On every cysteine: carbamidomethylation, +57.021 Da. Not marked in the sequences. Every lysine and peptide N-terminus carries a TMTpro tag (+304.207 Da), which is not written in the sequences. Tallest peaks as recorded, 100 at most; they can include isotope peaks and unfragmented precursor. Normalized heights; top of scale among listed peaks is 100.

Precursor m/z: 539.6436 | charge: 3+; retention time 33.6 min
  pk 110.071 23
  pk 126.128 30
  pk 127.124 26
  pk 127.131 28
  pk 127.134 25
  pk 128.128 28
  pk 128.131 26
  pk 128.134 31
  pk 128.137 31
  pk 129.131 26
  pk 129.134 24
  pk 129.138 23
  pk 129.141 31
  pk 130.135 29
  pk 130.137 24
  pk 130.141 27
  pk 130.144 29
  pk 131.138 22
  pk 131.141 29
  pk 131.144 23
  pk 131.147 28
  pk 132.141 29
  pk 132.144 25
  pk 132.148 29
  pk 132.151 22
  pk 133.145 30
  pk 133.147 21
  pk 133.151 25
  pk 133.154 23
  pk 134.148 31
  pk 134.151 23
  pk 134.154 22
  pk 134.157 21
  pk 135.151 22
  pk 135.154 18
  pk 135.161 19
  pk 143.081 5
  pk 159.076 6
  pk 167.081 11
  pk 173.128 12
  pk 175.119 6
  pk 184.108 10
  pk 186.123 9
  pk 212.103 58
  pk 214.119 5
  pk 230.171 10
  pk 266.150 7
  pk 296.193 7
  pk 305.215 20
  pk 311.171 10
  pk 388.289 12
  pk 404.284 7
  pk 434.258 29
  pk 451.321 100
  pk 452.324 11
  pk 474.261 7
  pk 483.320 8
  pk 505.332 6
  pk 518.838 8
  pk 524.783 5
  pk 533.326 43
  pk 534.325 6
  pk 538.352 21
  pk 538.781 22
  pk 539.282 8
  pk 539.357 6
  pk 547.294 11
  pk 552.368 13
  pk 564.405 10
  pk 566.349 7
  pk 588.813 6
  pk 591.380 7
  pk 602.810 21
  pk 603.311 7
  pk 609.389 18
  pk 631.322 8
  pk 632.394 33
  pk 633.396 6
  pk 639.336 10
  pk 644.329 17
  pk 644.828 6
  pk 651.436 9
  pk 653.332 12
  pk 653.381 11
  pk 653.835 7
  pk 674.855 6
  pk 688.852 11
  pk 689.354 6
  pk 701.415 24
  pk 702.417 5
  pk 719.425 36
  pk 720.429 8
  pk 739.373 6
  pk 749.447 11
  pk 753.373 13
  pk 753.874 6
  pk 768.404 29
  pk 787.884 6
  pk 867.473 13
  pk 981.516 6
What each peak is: 126.128 reporter ion; 127.124 reporter ion; 127.131 reporter ion; 127.134 reporter ion; 128.128 reporter ion; 128.131 reporter ion; 128.134 reporter ion; 128.137 reporter ion; 129.131 reporter ion; 129.134 reporter ion; 129.138 reporter ion; 129.141 reporter ion; 130.135 reporter ion; 130.137 reporter ion; 130.141 reporter ion; 130.144 reporter ion; 131.138 reporter ion; 131.141 reporter ion; 131.144 reporter ion; 131.147 reporter ion; 132.141 reporter ion; 132.144 reporter ion; 132.148 reporter ion; 132.151 reporter ion; 133.145 reporter ion; 133.147 reporter ion; 133.151 reporter ion; 133.154 reporter ion; 134.148 reporter ion; 134.151 reporter ion; 134.154 reporter ion; 134.157 reporter ion; 135.151 reporter ion; 135.154 reporter ion; 135.161 reporter ion; 296.193 y3-18^2; 305.215 whole tag; 434.258 b1; 451.321 y1; 452.324 y1 13C; 505.332 a2; 533.326 b2; 534.325 b2 13C; 552.368 y2; 591.380 y3-18; 609.389 y3; 632.394 b3; 633.396 b3 13C; 701.415 b4-18; 702.417 b4-18 13C; 719.425 b4; 720.429 b4 13C; 749.447 y5-18
Likeliest peptide: EVVSMGTGTK [confident, 99%]
Chemical formula: C57[13C]14H123N13[15N]4O22S
Calculated monoisotopic mass: 1615.9100 Da
Precursor mass error: -0.7 ppm
Share of listed intensity explained: 71%
Backbone bonds with an ion: 7 of 9
Organism: Homo sapiens
Order not shown by the fragments: M5-T7

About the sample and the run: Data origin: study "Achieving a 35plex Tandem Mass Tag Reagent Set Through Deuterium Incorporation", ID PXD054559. Biological source: Homo sapiens. Sample details: material: cells. Peptides were generated by digestion with trypsin. Fragmentation technique: HCD.